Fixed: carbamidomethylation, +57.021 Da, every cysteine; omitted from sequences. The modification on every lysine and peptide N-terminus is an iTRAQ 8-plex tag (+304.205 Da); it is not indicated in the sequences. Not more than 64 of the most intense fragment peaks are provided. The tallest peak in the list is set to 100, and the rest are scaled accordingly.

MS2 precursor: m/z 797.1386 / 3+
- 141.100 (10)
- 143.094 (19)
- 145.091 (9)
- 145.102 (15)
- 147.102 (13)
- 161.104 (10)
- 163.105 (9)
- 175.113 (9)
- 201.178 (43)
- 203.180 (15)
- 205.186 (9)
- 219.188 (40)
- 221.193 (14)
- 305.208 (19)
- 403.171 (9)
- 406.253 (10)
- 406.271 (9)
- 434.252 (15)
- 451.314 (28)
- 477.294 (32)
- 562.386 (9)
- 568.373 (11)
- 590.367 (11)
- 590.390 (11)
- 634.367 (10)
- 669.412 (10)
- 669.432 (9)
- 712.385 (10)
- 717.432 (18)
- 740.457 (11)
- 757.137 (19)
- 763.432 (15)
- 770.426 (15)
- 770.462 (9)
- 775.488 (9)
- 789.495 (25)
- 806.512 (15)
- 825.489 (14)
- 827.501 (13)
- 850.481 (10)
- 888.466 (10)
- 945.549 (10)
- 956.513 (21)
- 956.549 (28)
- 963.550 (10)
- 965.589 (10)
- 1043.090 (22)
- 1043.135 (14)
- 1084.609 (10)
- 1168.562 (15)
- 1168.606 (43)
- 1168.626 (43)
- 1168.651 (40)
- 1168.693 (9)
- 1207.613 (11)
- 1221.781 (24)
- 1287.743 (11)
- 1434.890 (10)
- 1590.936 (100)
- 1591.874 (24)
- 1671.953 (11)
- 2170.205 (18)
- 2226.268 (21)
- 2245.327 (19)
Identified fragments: 406.253 [b1] | 477.294 [b2] | 562.386 [a3] | 590.390 [b3] | 717.432 [b8++] | 770.426 [y6] | 956.513 [y8] | 956.549 [b12-H2O++] | 1168.606 [y10] | 1221.781 [b6] | 1671.953 [y12]
Suggested sequence: TAIQAKPDSVYFVVSR 90%
Modifications: only the fixed ones | Error: +13.1 ppm | Explained intensity: 20% | Cleavages seen: 7 of 15 | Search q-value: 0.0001 | Observed mass: 2388.394 Da

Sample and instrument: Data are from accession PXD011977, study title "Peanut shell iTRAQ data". The material is from Arachis hypogaea. Sample conditions: run type: fraction series; material: shell; extract: high-pH reversed-phase peptide fraction; itraq channels: mixed treatment conditions. Cleaved with trypsin. Instrument used: TripleTOF 5600.